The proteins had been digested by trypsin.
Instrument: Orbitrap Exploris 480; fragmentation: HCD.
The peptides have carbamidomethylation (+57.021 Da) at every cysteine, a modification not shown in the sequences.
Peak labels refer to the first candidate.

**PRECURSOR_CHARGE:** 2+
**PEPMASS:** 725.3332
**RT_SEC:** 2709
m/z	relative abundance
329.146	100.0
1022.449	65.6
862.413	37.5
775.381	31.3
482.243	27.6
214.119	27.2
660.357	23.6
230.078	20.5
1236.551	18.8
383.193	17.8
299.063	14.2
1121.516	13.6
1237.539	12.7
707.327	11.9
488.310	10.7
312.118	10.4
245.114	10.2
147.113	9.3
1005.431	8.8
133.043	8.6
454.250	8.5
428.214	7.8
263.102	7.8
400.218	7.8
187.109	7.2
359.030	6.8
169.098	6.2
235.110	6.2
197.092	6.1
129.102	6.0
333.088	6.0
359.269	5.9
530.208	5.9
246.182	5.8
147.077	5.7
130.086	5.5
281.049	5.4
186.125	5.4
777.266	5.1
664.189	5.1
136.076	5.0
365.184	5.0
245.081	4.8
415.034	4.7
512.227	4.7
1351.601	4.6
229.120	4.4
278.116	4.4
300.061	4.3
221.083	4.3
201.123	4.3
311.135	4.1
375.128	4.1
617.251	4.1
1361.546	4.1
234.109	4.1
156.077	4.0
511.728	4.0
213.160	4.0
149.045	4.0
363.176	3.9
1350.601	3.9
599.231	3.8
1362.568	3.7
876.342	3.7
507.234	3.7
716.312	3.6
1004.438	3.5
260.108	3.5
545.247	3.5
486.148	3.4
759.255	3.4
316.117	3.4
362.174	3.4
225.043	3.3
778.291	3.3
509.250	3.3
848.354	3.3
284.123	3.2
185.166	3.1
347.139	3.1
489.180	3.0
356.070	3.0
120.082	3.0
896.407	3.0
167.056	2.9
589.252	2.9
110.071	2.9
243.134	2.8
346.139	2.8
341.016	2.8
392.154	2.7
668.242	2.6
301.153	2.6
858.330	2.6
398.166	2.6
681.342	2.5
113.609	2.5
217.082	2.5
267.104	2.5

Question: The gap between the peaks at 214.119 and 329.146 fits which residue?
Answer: The distance between the peaks is 115.027, which fits the residue mass of aspartate (D), 115.027.

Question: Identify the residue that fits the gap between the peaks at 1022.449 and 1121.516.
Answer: Gap 99.067: valine (V), residue mass 99.068.

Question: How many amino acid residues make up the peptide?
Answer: It has 13 residues.

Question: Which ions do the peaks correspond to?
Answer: 147.113 y1, 246.182 y2, 359.269 y3, 488.310 y4, 660.357 y6, 775.381 y7, 862.413 y8, 1022.449 y9, 511.728 y9 2+, 1121.516 y10, 1236.551 y11, 214.119 b2, 329.146 b3, 428.214 b4, 129.102 y1-H2O, 130.086 y1-NH3, 1004.438 y9-H2O, 1005.431 y9-NH3, 197.092 b2-NH3, 311.135 b3-H2O, 312.118 b3-NH3, 186.125 a2, 301.153 a3, 400.218 a4, 185.166 int. LV-CO, 213.160 int. LV, 230.078 int. ND, 243.134 int. EL, 260.108 int. VC, 347.139 int. VCS, 489.180 int. NDVC, 133.043 immonium C(cam), 512.227 y9 2+ iso1

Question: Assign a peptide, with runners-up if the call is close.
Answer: VNDVCSN[Deamidated]GDELVK
Chance of being right: 99%